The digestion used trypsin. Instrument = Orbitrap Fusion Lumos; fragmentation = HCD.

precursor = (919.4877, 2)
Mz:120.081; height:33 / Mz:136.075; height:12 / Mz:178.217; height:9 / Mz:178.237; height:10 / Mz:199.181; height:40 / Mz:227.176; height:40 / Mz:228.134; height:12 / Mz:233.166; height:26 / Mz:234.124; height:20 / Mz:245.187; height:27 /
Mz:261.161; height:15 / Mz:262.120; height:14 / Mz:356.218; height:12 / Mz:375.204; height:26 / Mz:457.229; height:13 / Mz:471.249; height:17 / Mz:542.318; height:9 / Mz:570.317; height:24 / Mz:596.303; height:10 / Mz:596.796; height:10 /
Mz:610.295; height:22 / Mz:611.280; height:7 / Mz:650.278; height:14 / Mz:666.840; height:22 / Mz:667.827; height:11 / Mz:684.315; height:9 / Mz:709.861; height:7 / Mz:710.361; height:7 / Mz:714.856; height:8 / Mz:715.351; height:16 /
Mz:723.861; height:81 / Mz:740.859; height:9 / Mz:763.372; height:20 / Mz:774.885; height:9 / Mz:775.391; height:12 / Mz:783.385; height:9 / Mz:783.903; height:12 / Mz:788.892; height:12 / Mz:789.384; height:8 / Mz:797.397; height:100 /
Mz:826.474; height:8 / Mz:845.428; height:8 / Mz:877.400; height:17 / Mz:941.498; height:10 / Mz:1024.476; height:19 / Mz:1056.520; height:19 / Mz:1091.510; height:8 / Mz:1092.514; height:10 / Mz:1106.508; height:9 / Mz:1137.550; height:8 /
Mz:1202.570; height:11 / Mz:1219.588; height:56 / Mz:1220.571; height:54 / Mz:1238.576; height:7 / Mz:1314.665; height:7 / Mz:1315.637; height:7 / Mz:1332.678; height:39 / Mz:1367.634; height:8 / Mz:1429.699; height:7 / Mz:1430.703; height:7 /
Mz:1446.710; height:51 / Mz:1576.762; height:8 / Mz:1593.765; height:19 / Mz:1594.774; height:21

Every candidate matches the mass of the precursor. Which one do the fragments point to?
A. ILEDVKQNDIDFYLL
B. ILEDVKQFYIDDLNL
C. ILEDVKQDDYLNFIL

Result: C, ILEDVKQDDYLNFIL.

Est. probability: 0.99
Identified fragments: 120.081 (imm(F)); 136.075 (imm(Y)); 199.181 (a(2)); 227.176 (b(2)); 228.134 (int LN); 233.166 (int FI-CO); 234.124 (int NF-CO); 245.187 (y(2)); 261.161 (int FI); 262.120 (int NF); 356.218 (b(3)); 375.204 (int LNF); 457.229 (int LEDV); 471.249 (b(4)); 542.318 (a(5)); 570.317 (b(5)); 610.295 (b(10)^2); 666.840 (b(11)^2); 714.856 (b(12)-H2O^2); 715.351 (b(12)-NH3^2); 723.861 (b(12)^2); 788.892 (b(13)-NH3^2); 797.397 (b(13)^2); 826.474 (b(7)); 845.428 (b(14)-NH3^2); 941.498 (b(8)); 1056.520 (b(9)); 1202.570 (b(10)-NH3); 1219.588 (b(10)); 1314.665 (b(11)-H2O); 1315.637 (b(11)-NH3); 1332.678 (b(11)); 1429.699 (b(12)-NH3); 1430.703 (b(12)-NH3 iso1); 1446.710 (b(12)); 1576.762 (b(13)-NH3); 1593.765 (b(13)); 1594.774 (y(13)-NH3)